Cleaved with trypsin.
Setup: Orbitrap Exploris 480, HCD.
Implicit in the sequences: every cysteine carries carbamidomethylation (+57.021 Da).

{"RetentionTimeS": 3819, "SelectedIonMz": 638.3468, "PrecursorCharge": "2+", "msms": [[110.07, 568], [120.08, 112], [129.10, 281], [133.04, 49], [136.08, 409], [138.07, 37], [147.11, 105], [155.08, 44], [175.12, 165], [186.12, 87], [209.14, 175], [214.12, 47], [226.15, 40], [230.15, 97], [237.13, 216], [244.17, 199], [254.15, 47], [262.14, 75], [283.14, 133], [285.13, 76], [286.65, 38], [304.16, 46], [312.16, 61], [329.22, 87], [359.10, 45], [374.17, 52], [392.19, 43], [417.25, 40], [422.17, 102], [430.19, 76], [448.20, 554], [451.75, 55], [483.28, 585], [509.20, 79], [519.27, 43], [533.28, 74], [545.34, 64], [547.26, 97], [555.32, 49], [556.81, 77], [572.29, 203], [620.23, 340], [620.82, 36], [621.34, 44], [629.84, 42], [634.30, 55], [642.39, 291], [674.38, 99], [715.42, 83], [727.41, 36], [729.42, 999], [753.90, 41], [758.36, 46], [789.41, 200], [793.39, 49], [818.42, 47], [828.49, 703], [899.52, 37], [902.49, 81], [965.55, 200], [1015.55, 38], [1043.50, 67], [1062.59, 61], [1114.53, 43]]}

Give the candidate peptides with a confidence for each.
YFHVSPSIGIR [high, 99%]

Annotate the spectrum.
175.12 = y1 | 545.34 = y5 | 642.39 = y6 | 729.42 = y7 | 828.49 = y8 | 965.55 = y9 | 483.28 = y9(2+) | 556.81 = y10(2+) | 448.20 = b3 | 547.26 = b4 | 634.30 = b5 | 430.19 = b3-18 | 283.14 = a2 | 519.27 = a4 | 629.84 = precursor-17(2+) | 209.14 = internal HV-28 | 237.13 = internal HV | 285.13 = internal FH | 110.07 = immonium H | 120.08 = immonium F | 136.08 = immonium Y